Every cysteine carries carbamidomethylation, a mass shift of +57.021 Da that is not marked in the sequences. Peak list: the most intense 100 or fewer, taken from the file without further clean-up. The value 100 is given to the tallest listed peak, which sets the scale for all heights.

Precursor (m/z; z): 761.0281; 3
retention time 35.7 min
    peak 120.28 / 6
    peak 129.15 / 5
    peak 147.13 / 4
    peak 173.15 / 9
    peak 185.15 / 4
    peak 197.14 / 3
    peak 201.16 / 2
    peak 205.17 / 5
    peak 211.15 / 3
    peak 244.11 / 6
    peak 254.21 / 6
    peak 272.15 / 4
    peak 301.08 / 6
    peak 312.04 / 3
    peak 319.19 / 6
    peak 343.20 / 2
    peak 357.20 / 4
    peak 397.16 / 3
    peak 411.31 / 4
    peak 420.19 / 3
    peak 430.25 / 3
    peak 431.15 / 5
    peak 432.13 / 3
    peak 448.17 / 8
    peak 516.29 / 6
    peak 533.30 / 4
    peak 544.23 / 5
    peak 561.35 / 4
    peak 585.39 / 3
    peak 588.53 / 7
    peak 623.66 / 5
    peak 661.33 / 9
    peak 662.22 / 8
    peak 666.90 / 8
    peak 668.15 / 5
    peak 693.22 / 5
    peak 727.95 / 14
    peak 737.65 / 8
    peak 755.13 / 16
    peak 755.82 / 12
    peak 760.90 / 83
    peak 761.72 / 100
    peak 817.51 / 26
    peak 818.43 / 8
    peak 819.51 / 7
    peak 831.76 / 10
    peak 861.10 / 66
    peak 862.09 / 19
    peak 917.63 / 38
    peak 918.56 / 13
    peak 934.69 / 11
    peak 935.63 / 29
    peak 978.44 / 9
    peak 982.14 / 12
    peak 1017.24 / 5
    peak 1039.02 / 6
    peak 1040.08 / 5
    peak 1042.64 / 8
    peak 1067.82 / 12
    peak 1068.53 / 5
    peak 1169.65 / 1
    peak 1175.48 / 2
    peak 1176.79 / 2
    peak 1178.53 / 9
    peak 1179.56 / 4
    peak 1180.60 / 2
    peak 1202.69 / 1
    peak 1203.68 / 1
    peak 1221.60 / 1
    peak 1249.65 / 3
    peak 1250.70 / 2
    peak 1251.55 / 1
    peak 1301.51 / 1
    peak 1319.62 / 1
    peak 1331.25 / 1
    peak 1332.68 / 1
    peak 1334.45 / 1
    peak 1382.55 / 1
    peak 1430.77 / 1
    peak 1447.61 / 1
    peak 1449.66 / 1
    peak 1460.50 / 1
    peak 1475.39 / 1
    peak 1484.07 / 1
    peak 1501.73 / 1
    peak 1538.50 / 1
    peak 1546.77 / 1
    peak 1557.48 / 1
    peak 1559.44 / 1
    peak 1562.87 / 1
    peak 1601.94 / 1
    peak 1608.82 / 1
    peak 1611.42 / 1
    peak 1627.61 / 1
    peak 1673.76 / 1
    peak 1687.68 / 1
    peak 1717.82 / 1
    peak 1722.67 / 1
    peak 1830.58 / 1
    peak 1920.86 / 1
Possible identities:
1. FGNELSADDYSHKEAVANSVK (fairly confident, 90%)
Elemental formula: C98H149N27O36; Calculated monoisotopic mass: 2280.0659 Da; Precursor mass error: -1.5 ppm; Intensity explained: 33%; Backbone bonds with an ion: 7 of 20; Source protein: 1-phosphatidylinositol 4,5-bisphosphate phosphodiesterase (Plcb4, Q91UZ1); Location: 516-536; Observed mass: 2280.062 Da; Order taken from the database: F1-G2, S6-D9, S11-V20
Explained peaks:
129.15,y1-H2O
147.13,y1
205.17,b2
301.08,b3-H2O
319.19,b3
420.19,a4
431.15,b4-NH3
448.17,b4
544.23,b5-NH3
561.35,b5
585.39,y11 2+
666.90,y12 2+
693.22,y19 3+
755.13,parent-H2O 3+
817.51,y8 or y15 2+
861.10,y16 2+
917.63,y17 2+
982.14,y18 2+
1039.02,y19 2+
1067.82,y20 2+ or b20 2+
1169.65,y11
1332.68,y12

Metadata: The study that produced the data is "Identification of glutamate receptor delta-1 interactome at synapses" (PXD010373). The sample material stems from Mus musculus. The study maps proteins that bind the glutamate receptor delta-1 (GluD1) at developing synapses, to explain how it organises inhibitory synapses. GluD1 was immunoprecipitated from synaptic membrane fractions of postnatal day 15 mouse brains in three independent replicates, each compared with a control pull-down using total rabbit IgG. Recorded for this sample: strain: Swiss; material: brain synaptic membrane fraction; time: postnatal day 15; extract: immunoprecipitation, on-bead tryptic digest. Digestion protease: trypsin. Recorded with HCD fragmentation (instrument: Orbitrap Fusion Lumos). Fragment tolerance: 0.5 m/z.